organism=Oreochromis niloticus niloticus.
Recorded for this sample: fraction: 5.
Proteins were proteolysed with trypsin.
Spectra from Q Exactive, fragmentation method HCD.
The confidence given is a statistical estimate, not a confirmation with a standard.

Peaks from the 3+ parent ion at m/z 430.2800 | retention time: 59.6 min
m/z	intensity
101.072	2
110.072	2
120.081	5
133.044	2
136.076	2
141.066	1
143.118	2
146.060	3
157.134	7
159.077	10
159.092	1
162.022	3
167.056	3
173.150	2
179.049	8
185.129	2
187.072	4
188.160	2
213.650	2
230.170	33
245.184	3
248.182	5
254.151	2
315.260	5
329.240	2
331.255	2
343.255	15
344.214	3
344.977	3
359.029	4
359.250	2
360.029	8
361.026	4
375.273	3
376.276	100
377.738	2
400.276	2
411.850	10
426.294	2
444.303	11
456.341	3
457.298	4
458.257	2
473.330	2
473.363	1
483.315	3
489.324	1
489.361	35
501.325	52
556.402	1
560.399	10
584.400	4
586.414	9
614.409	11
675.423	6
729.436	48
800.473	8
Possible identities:
1) (tmt)-LTGIDALK(tmt): 99%
Mods: a TMT 6/10/11-plex tag on the N-terminus and a TMT 6/10/11-plex tag on K8; Theoretical neutral mass: 1287.8168 Da; Backbone bonds with an ion: 7 of 7; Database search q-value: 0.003; Protein match: T-complex protein 1 subunit epsilon (CCT5, A0A669AYJ1); Residues: 28-35; Protein's organism: Oreochromis niloticus
Peak annotations:
101.072	2	unassigned
110.072	2	unassigned
120.081	5	unassigned
133.044	2	unassigned
136.076	2	unassigned
141.066	1	internal TG-H2O
143.118	2	unassigned
146.060	3	unassigned
157.134	7	internal AL-CO
159.077	10	internal TG
159.092	1	unassigned
162.022	3	unassigned
167.056	3	unassigned
173.150	2	unassigned
179.049	8	unassigned
185.129	2	internal AL
187.072	4	internal DA
188.160	2	unassigned
213.650	2	unassigned
230.170	33	tag ion
245.184	3	y(2)++
248.182	5	unassigned
254.151	2	unassigned
315.260	5	a(1)
329.240	2	unassigned
331.255	2	unassigned
343.255	15	b(1)
344.214	3	unassigned
344.977	3	unassigned
359.029	4	unassigned
359.250	2	y(1)-NH3
360.029	8	unassigned
361.026	4	unassigned
375.273	3	unassigned
376.276	100	y(1)
377.738	2	unassigned
400.276	2	unassigned
411.850	10	unassigned
426.294	2	b(2)-H2O
444.303	11	b(2)
456.341	3	unassigned
457.298	4	unassigned
458.257	2	unassigned
473.330	2	a(3)
473.363	1	unassigned
483.315	3	b(3)-H2O
489.324	1	unassigned
489.361	35	y(2)
501.325	52	b(3)
556.402	1	unassigned
560.399	10	y(3)
584.400	4	unassigned
586.414	9	a(4)
614.409	11	b(4)
675.423	6	y(4)
729.436	48	b(5)
800.473	8	b(6)